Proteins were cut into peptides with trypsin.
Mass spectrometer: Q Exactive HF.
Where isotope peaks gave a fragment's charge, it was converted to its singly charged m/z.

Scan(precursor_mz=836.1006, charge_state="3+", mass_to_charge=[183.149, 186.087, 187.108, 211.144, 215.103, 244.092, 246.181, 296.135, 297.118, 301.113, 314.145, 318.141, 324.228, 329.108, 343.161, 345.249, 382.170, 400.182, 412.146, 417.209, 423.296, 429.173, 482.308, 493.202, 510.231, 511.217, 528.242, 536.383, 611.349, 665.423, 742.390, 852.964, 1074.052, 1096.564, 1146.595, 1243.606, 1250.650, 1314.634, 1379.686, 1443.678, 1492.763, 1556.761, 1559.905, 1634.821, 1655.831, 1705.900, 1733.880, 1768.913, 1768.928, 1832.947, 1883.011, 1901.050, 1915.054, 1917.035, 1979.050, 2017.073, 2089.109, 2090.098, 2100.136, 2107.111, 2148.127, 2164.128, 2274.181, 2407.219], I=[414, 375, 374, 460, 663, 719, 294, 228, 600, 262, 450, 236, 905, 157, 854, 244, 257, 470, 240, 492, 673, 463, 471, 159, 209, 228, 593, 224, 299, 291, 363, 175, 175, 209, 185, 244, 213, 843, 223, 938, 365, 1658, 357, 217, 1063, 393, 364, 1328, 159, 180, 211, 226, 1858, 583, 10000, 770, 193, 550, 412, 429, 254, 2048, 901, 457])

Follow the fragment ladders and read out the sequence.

The precursor appears at m/z 836.1006 with charge 3+; its neutral mass is 2505.280 Da.

In the y series, reading runs from the C-terminus and begins at water plus a proton (19.018):
y2 246.181: +227.163 = a gap that may be K + V (this step gives no order)
y3 345.249: +99.068 = V
y4 482.308: +137.059 = H
y5 611.349: +129.041 = E
y6 742.390: +131.041 = M
y7 1096.564: +354.174 = K(+226.08)
y8 1243.606: +147.042 = M(+15.99)
y9 1314.634: +71.028 = A
y10 1443.678: +129.044 = E
y11 1556.761: +113.083 = L/I
y12 1655.831: +99.070 = V
y13 1768.913: +113.082 = L/I
y15 1979.050: +210.137 = a gap that may be L/I + P (this step gives no order)
y16 2107.111: +128.061 = Q
y17 2164.128: +57.017 = G
y19 2407.219: +243.091 = a gap that may be D + Q, or E + N, or G + W (this step gives no order)
From the last y ion to the intact peptide (MH+): 99.07 = V

b series, reading in from the N-terminus, initial value a proton (1.007):
b2 215.103: +214.096 = a gap that may be D + V (this step gives no order)
b3 343.161: +128.058 = Q
b4 400.182: +57.021 = G
b5 528.242: +128.060 = Q

b 215.103 plus y 2407.219 differs from the neutral mass plus two protons by 115.03 = D

What the steps support is VDQGQ[210.137]LVLEAM[+15.9949]K[+226.0776]MEHV[227.163]; they leave the rest open. Leu and Ile weigh the same, so both are written L.

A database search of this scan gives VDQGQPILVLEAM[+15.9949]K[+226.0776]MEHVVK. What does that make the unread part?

210.137 = PI (calculated 210.137)
227.163 = VK (calculated 227.163)
Calculated mass 2505.279 Da; observed 2505.280 Da.

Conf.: fairly confident
Fragment assignments: y2 at 246.18 | y3 at 345.25 | y4 at 482.31 | y5 at 611.35 | y6 at 742.39 | y7 at 1096.56 | y8 at 1243.61 | y9 at 1314.63 | y10 at 1443.68 | y11 at 1556.76 | y12 at 1655.83 | y13 at 1768.91 | y15 at 1979.05 | y16 at 2107.11 | y17 at 2164.13 | y18²⁺ at 1146.60 | y19 at 2407.22 | b2 at 215.10 | b3 at 343.16 | b4 at 400.18 | b5 at 528.24 | y10-CH4SO at 1379.69 | y11-CH4SO at 1492.76 | y15-CH4SO at 1915.05 | y16-H2O at 2089.11 | y16-NH3 at 2090.10 | y17-CH4SO at 2100.14 | y17-NH3²⁺ at 1074.05 | y18-H2O at 2274.18 | b4-H2O at 382.17 | b5-H2O at 510.23 | b5-NH3 at 511.22 | a2 at 187.11 | internal PI-CO at 183.15 | internal QG at 186.09 | internal PI at 211.14 | internal DQ at 244.09 | internal DQG at 301.11 | internal QGQ at 314.15 | internal PIL at 324.23 | internal PILV at 423.30 | internal DQGQ at 429.17 | internal PILVL at 536.38 | internal PILVLE at 665.42